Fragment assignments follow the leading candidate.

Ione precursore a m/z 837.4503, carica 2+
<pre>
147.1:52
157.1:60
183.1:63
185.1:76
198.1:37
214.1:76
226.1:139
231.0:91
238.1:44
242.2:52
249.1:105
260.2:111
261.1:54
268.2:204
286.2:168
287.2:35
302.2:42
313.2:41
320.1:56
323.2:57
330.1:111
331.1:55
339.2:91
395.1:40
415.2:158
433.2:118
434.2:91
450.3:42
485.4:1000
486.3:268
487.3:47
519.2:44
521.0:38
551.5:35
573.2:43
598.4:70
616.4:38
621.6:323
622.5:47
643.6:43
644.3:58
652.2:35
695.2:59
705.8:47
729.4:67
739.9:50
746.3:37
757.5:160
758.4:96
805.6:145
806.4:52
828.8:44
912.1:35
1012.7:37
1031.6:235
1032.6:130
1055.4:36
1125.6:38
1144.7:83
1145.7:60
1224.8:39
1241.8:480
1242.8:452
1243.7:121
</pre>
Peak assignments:
y1 +K: 147.1
y2 +I: 260.2
y4 +PQ: 485.4
y5 +I: 598.4
y9: 1031.6
y10 +L: 1144.7
y11 +P: 1241.8
y11²⁺: 621.6
b2 +IA: 185.1
b3 +T: 286.2
b4 +M[Oxidation]: 433.2
y2-H2O: 242.2
y11-NH3: 1224.8
b3-H2O: 268.2
b4-H2O: 415.2
a2: 157.1
y4 M+1: 486.3
y9 M+1: 1032.6
y10 M+1: 1145.7
y11 M+1: 1242.8
Likeliest peptide: IATM[Oxidation]PLGSW[Dioxidation]AIPQIK (85%)
Mods: oxidation on M4 and dioxidation on W9; Precursor mass error: +0.1 ppm; Matched intensity: 60%; Backbone bonds with an ion: 9 of 14; Organism: Ruminiclostridium cellulolyticum; Observed mass: 1672.886 Da

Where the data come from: Sample conditions: organism: Ruminiclostridium cellulolyticum + Desulfovibrio vulgaris + Methanospirillum hungatei + Methanosaeta concilii; strain: H10 + Hildenborough + JF-1 + GP6; material: cells (quad-culture cell pellet); medium: modified VM medium with 10 g/L cellulose. Proteolysis: trypsin. The peptide ions were fragmented by HCD; the mass spectrometer was LTQ Orbitrap Elite. Fragment masses are of low resolution, good to about 0.5 m/z.